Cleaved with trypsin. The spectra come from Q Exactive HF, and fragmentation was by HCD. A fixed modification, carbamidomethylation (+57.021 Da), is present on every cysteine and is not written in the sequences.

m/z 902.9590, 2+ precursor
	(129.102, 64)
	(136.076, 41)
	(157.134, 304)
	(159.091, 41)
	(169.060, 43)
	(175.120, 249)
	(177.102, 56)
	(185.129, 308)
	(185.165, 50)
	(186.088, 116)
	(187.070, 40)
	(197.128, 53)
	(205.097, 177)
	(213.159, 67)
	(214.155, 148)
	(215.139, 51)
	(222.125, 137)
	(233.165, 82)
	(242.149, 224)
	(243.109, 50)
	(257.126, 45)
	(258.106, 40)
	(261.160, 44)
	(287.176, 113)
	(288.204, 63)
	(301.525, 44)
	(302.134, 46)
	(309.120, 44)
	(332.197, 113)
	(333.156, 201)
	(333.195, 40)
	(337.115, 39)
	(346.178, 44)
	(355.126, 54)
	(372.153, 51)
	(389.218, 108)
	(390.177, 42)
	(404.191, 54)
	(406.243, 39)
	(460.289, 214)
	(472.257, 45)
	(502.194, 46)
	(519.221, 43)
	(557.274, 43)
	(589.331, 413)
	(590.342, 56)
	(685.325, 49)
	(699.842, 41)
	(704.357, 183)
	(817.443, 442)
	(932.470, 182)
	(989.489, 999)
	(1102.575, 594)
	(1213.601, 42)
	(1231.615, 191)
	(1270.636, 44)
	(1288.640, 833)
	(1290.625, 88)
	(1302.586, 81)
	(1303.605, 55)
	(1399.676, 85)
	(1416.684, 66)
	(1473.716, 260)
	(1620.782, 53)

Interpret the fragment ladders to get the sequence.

Precursor at m/z 902.9590 and 2+, hence neutral mass 1803.903 Da.

Series: y; read from: C-terminus; start: water plus a proton (19.018):
y1 175.120: +156.102 = R
y2 288.204: +113.084 = L/I
y4 460.289: +172.085 = a gap (could be A + T, in either order)
y5 589.331: +129.042 = E
y6 704.357: +115.026 = D
y7 817.443: +113.086 = L/I
y8 932.470: +115.027 = D
y9 989.489: +57.019 = G
y10 1102.575: +113.086 = L/I
y11 1231.615: +129.040 = E
y12 1288.640: +57.025 = G
y14 1473.716: +185.076 = a gap (could be A + N, or G + Q, in either order)
y15 1620.782: +147.066 = F
MH+ minus the last y ion: 184.13 = a gap (could be A + L/I, in either order)

With a proton (1.007) as the starting point, the b ladder from the N-terminus reads:
b2 185.129: +184.122 = a gap (could be A + L/I, in either order)
b3 332.197: +147.068 = F
b4 389.218: +57.021 = G

Given the precursor mass, the b ion at 389.218 and the y ion at 1288.640 break bonds that are 128.06 apart: Q

From these steps alone: [gap 184.122]FGQGELGDLDE[gap 172.085]LR. Leu and Ile weigh the same, so both are written L.

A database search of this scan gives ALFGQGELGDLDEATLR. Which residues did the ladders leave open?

184.122: AL, 184.121 by calculation
172.085: AT, 172.085 by calculation
Total: 1803.900 Da calculated, 1803.903 Da from the precursor.

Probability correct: 99%
Ions assigned: [(175.120, "y(1)"), (288.204, "y(2)"), (460.289, "y(4)"), (589.331, "y(5)"), (704.357, "y(6)"), (817.443, "y(7)"), (932.470, "y(8)"), (989.489, "y(9)"), (1102.575, "y(10)"), (1231.615, "y(11)"), (1288.640, "y(12)"), (1473.716, "y(14)"), (1620.782, "y(15)"), (185.129, "b(2)"), (332.197, "b(3)"), (389.218, "b(4)"), (1213.601, "y(11)-H2O"), (1270.636, "y(12)-H2O"), (1399.676, "y(13)-NH3"), (699.842, "y(13)-H2O²⁺"), (557.274, "b(6)-NH3"), (685.325, "b(7)-H2O"), (157.134, "a(2)"), (169.060, "internal GE-H2O"), (177.102, "internal FG-CO"), (186.088, "internal GQ"), (187.070, "internal GE"), (197.128, "internal TL-H2O"), (205.097, "internal FG"), (215.139, "internal TL"), (233.165, "internal LF-CO"), (243.109, "internal GQG"), (261.160, "internal LF"), (302.134, "internal EAT"), (333.156, "internal FGQ"), (372.153, "internal GQGE"), (390.177, "internal FGQG")]